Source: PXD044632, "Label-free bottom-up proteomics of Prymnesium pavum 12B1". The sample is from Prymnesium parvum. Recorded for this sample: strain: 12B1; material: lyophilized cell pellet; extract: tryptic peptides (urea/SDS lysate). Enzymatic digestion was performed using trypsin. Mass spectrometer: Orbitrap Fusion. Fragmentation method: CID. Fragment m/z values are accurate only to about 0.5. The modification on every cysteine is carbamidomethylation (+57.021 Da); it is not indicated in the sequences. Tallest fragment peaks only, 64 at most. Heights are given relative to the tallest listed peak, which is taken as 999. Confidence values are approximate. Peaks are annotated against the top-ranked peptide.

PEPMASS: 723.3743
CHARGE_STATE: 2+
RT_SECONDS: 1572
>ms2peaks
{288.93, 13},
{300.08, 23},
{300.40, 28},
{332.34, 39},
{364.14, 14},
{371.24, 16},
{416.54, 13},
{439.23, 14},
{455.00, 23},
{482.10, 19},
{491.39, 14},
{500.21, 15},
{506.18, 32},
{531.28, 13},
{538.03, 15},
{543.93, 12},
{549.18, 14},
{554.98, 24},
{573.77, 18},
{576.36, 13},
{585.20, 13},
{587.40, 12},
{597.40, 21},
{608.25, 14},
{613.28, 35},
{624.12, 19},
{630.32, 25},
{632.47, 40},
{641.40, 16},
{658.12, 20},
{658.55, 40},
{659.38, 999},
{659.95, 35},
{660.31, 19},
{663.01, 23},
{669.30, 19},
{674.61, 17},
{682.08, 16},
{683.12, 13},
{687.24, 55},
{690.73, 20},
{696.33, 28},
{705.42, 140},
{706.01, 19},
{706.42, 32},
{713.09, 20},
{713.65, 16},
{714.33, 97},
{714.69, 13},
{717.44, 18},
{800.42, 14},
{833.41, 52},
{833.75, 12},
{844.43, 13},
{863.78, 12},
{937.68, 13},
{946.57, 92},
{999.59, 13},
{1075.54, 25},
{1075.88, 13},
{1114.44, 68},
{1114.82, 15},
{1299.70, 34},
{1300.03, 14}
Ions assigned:
y3 +GKK 332.34
y6 +EED 705.42
y7 +K 833.41
y8 +I 946.57
y9 +E 1075.54
y11++ +LA 630.32
b3 +GEL 300.40
b6 +AEI 613.28
b10 1114.44
b12 +GK 1299.70
y6-H2O 687.24
precursor-H2O++ 714.33
Peptide matches:
- GELAEIKEEDGKK (0.99)
Modified residues: none
Monoisotopic mass: 1444.7409 Da
Species: Prymnesium parvum
Precursor neutral mass: 1444.734 Da
Residues the ladder does not order: G1-E2, E8-D10, G11-K12